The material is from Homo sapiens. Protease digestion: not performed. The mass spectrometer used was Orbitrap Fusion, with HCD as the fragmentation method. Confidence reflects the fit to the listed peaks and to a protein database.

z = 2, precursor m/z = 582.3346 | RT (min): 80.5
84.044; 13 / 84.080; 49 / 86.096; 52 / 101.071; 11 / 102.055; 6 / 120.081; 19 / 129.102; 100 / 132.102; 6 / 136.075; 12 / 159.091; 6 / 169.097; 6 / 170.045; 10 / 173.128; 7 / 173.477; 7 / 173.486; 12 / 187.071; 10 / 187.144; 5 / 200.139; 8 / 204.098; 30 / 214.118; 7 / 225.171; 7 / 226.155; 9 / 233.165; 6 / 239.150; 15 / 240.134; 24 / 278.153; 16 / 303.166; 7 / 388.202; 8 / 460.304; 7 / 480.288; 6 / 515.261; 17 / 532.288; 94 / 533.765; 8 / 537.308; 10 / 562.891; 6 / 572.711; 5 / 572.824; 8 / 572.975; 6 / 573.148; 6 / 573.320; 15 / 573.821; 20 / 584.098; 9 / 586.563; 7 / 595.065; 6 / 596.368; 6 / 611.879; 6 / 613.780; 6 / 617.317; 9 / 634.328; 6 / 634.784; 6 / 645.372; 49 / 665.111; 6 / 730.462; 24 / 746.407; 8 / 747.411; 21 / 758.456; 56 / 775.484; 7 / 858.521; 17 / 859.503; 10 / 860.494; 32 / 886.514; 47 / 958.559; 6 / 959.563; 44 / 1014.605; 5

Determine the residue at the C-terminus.
Methionine, symbol M.

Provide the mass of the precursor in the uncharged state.
The neutral mass is 1162.655 Da, from (m/z − 1.00728) × 2.

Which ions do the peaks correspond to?
532.288 → b4
758.456 → b6
86.096 → L/I immonium
645.372 → b5
84.080 → K-NH3 immonium
886.514 → b7
730.462 → a6
747.411 → y6
573.821 → prec-NH3²⁺
120.081 → F immonium
858.521 → a7
515.261 → b4-NH3
278.153 → y2
84.044 → Q-NH3 immonium
101.071 → Q immonium
388.202 → y3-H2O
1014.605 → b8

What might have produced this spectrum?
RLFDLIQKM
Match confidence: near certain